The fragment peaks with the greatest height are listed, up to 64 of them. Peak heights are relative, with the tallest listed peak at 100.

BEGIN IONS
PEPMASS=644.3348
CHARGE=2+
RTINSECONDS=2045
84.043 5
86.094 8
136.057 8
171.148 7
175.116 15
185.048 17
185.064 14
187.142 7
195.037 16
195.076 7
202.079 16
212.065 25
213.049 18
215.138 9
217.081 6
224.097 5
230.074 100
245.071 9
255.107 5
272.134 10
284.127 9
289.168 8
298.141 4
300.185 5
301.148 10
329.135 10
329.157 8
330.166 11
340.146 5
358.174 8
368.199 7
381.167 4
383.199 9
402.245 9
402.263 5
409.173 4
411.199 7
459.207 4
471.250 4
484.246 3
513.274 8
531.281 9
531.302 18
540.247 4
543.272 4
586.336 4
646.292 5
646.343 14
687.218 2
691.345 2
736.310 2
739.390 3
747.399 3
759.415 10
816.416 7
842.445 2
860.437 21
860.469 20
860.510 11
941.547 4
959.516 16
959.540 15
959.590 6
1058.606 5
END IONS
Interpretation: DNVVTIDEINR (99%)
Modifications: none
Chemical formula: C53H90N16O21
Bonds covered: 9 of 10
Protein match: Cell division protein FtsA (ftsA, O25629)
Residues: 120-130
Precursor neutral mass: 1286.655 Da
Labelled peaks: 175.116 -> y1; 289.168 -> y2; 402.245 -> y3; 531.281 -> y4; 646.292 -> y5; 759.415 -> y6; 860.437 -> y7; 959.516 -> y8; 1058.606 -> y9; 230.074 -> b2; 329.135 -> b3; 272.134 -> y2-NH3; 513.274 -> y4-H2O; 842.445 -> y7-H2O; 471.250 -> y8-H2O++; 212.065 -> b2-H2O; 213.049 -> b2-NH3; 411.199 -> b4-NH3; 739.390 -> b7-H2O; 202.079 -> a2; 301.148 -> a3; 187.142 -> int TI-CO; 215.138 -> int TI; 217.081 -> int DE-CO; 245.071 -> int DE; 300.185 -> int VVT; 330.166 -> int TID; 459.207 -> int TIDE; 84.043 -> immonium E-H2O; 86.094 -> immonium L/I

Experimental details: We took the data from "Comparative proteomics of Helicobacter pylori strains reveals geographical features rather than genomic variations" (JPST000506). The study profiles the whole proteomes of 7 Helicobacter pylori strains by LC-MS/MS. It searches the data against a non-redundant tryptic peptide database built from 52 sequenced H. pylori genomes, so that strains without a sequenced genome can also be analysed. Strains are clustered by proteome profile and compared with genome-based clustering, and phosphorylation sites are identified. Experimental condition: organism: Helicobacter pylori. The digest was prepared with trypsin.